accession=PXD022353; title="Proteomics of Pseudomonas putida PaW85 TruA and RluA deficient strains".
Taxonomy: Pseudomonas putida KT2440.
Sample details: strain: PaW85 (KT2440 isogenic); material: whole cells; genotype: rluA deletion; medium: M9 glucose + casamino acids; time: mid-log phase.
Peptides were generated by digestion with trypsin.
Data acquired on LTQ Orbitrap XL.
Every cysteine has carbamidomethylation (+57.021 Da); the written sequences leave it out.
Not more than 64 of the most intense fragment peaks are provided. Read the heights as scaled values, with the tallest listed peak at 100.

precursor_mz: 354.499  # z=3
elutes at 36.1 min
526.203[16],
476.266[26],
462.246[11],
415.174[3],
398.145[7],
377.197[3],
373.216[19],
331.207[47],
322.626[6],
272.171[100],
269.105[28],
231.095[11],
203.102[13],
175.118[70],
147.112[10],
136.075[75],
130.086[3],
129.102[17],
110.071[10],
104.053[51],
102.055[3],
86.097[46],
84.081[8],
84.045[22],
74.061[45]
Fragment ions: y1 +R = 175.118, y2 +P = 272.171, y3 +T = 373.216, b2 +MH = 269.105, b3 +E = 398.145, b4 +Q = 526.203, immonium T = 74.061, immonium E-H2O = 84.045, immonium E = 102.055, immonium M = 104.053, immonium H = 110.071, immonium Y = 136.075
Possible sequences:
1. MHEQYTPR (confidence 0.99)
Mods: none
Calculated monoisotopic mass: 1060.4760 Da
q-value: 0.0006
Species: Pseudomonas putida
Neutral mass: 1060.475 Da
Order not shown by the fragments: M1-H2